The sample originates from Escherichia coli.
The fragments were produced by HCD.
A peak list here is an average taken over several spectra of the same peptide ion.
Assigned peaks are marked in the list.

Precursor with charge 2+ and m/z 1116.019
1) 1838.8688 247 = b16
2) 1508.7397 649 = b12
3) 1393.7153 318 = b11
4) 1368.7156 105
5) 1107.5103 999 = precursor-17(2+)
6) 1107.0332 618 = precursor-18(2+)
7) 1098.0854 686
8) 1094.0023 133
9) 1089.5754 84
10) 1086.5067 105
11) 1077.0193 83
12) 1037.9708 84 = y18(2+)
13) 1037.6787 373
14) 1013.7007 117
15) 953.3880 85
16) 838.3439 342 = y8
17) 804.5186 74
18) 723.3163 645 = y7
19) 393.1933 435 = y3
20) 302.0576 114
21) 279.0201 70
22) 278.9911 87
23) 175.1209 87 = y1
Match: RYGFIYVNKHDDGTGDMSR
Confidence in the match: high
Could also be: none in contention
Molecular formula: C96H143N29O31S; Calculated monoisotopic mass: 2230.0225 Da; Matched intensity: 68%; Bonds covered: 5 of 18; Protein: 6-phospho-beta-glucosidase BglA (bglA, Q46829); Organism: Escherichia coli; Stretches of unproven order: Y2-D11, G13-D16, M17-S18